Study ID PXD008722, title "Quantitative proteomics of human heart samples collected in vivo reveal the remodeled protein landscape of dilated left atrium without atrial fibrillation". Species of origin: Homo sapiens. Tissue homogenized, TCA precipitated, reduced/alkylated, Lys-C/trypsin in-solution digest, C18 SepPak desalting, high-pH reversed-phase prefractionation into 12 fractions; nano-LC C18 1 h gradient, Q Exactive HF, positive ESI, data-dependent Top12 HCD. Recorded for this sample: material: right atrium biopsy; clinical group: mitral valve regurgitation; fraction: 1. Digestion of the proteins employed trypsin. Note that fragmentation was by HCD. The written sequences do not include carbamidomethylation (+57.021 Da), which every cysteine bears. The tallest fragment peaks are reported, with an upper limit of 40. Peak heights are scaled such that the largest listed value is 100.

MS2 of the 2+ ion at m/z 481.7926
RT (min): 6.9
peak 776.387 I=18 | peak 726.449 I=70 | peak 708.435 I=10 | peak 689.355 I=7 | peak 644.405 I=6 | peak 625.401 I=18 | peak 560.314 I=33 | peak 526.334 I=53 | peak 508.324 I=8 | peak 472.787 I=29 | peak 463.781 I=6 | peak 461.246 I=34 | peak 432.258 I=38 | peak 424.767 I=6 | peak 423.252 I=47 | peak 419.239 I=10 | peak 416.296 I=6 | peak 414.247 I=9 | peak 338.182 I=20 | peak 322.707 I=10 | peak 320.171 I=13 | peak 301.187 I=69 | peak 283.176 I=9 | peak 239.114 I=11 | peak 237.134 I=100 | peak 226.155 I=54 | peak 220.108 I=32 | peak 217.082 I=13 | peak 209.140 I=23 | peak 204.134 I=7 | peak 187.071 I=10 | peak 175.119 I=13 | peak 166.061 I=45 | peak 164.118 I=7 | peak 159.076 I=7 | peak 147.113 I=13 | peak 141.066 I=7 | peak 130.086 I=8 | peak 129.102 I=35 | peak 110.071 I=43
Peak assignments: 110.071 imm. H, 129.102 y1-H2O, 130.086 y1-NH3, 147.113 y1, 204.134 y2, 209.140 a2, 226.155 int(PK), 237.134 b2, 239.114 int(HT), 283.176 y3-H2O, 301.187 y3, 320.171 b3-H2O, 338.182 b3, 419.239 b4-H2O, 423.252 y8-H2O^2+, 432.258 y8^2+, 472.787 precursor-H2O^2+, 526.334 y5, 625.401 y6, 708.435 y7-H2O, 726.449 y7
Putative peptide: VHTVPKPGK [0.99]
Modifications: none
Molecular formula: C44H75N13O11
Precursor mass error: -0.3 ppm
Explained intensity: 71%
Cleavages seen: 7 of 8
Order not shown by the fragments: P5-K6